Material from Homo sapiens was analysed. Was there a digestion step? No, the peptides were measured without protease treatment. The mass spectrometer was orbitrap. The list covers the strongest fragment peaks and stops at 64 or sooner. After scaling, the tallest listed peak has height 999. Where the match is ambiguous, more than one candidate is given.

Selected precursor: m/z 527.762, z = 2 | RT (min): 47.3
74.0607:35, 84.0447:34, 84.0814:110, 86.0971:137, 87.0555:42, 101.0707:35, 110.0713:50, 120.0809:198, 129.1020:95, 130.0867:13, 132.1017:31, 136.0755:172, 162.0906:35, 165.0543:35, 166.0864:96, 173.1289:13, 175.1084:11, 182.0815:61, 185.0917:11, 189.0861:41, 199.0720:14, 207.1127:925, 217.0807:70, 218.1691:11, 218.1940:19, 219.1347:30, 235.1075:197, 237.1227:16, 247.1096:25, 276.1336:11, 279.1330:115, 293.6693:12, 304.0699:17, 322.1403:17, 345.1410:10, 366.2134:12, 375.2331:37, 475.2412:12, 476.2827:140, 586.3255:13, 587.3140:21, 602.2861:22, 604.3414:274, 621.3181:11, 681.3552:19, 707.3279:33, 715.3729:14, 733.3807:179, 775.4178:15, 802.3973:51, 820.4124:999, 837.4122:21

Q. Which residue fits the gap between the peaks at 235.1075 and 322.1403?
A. gap=87.0328; residue=serine (S); residue mass=87.0320

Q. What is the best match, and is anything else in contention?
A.
- SFSEQTRSL, secure

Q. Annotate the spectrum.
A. {"y1+": 132.1017, "y2+": 219.1347, "y3+": 375.2331, "y4+": 476.2827, "y5+": 604.3414, "y6+": 733.3807, "y7+": 820.4124, "b2+": 235.1075, "b3+": 322.1403, "y5-H2O+": 586.3255, "y5-NH3+": 587.3140, "y5-H2O++": 293.6693, "y6-H2O+": 715.3729, "y7-H2O+": 802.3973, "y8-H2O++": 475.2412, "a2+": 207.1127, "int SE-CO": 189.0861, "int SE-H2O": 199.0720, "int SE": 217.0807, "int SEQ": 345.1410, "imm. T": 74.0607, "imm. E-H2O": 84.0447, "imm. L/I": 86.0971, "imm. Q": 101.0707, "imm. F": 120.0809}

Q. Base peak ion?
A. The annotation at m/z 820.4124 is y7+, which stands for the last 7 residues (SEQTRSL), charge 1+.

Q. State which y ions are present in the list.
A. y1, y2, y3, y4, y5, y6 and y7.

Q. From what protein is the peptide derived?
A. Mothers against decapentaplegic homolog 2 (SMAD2, Q15796), residues 103 to 111.